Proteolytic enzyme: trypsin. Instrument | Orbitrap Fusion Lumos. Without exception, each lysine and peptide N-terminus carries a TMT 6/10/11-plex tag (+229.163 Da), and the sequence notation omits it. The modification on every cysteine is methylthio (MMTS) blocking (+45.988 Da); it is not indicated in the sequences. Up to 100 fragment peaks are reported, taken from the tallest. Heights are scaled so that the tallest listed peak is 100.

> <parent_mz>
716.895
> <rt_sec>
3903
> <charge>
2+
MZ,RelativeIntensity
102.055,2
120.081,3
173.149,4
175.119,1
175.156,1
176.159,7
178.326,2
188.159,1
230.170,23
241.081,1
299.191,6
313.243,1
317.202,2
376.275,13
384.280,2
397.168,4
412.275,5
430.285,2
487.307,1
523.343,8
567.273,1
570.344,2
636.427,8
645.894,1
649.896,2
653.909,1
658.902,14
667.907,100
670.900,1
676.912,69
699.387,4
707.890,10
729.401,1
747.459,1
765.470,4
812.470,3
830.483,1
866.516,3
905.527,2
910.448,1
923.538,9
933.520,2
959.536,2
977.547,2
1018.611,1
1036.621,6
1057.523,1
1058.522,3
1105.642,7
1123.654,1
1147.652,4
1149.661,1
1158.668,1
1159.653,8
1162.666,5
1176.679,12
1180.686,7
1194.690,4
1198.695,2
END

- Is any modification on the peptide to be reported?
  Yes: phosphorylation on S1.

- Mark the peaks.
  y_1 = 376.275, y_2 = 523.343, y_3 = 636.427, y_4 = 765.470, y_5 = 866.516, y_6 = 923.538, y_7 = 1036.621, b_1 = 397.168, b_3 = 567.273, b_6 = 910.448, b_7 = 1057.523, y_4-H2O = 747.459, y_6-H2O = 905.527, y_7-H2O = 1018.611, b_2-H3PO4 = 412.275, b_4-H3PO4 = 570.344, b_5-H3PO4 = 699.387, b_6-H3PO4 = 812.470, b_7-H3PO4 = 959.536, precursor-H3PO4++ = 667.907, precursor-H2O++ = 707.890, immonium E = 102.055, immonium F = 120.081, tag ion = 230.170

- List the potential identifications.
  S(ph)LGTELFK (high, 99%)